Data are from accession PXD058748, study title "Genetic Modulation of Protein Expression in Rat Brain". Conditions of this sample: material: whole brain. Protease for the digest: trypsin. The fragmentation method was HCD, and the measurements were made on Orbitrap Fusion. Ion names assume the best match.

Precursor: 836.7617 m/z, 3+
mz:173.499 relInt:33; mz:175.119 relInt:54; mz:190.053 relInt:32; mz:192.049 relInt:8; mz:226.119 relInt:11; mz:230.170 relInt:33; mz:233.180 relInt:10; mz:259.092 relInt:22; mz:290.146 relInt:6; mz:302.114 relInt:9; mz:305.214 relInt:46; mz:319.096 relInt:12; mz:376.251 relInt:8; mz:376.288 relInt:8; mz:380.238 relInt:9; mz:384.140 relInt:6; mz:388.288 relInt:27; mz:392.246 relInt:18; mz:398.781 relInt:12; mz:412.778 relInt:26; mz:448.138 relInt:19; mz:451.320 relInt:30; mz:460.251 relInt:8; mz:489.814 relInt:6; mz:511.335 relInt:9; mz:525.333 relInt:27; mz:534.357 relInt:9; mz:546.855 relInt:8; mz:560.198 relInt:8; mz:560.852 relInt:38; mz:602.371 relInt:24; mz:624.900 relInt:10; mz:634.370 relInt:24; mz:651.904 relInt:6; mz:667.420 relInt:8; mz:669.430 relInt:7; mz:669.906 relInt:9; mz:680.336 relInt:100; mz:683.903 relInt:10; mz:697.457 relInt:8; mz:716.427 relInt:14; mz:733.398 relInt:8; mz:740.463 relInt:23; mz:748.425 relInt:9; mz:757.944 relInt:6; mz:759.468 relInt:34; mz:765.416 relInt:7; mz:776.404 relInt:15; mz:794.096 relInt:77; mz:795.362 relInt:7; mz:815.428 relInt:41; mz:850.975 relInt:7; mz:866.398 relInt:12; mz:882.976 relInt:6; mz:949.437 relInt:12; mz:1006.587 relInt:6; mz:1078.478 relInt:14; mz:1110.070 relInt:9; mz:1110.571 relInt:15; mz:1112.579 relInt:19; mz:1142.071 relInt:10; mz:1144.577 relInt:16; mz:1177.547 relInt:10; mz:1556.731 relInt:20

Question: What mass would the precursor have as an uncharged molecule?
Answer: 2507.263 Da, where the mass equals 3 times (m/z − 1.00728).

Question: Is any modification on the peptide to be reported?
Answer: Yes, a TMTpro tag on the N-terminus, a TMTpro tag on K2, oxidation on M7 and oxidation on M10.

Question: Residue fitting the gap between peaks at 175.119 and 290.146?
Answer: The spacing comes out at 115.027. That corresponds to aspartate (D), residue mass 115.027.

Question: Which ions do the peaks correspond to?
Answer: y1+ +R = 175.12 | y2+ +D = 290.15 | y4+ +AV = 460.25 | y6+ +GY = 680.34 | y7+ +D = 795.36 | y8+ +A = 866.40 | b1+ +(+304.21)-S = 392.25 | b2++ +K(+304.21) = 412.78 | b4++ +PG = 489.81 | b5++ +A = 525.33 | b6++ +A = 560.85 | b7++ +M(+15.99) = 634.37 | b8++ +V = 683.90 | b9++ +E = 748.43 | b16++ = 1110.07 | y9-CH4SO+ = 949.44 | y10-CH4SO+ = 1078.48 | y11-CH4SO+ = 1177.55 | p-CH4SO+++ = 815.43 | internal PGA = 226.12 | intact tag = 305.21 | b16++ M+1 = 1110.57

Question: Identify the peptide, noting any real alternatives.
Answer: (+304.21)-SK(+304.21)PGAAM(+15.99)VEM(+15.99)ADGYAVDR (99%)

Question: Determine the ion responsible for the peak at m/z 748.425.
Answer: Assignment for m/z 748.425: b9++, i.e. the first 9 residues (SKPGAAMVE), charge 2+.

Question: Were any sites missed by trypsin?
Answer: No missed sites.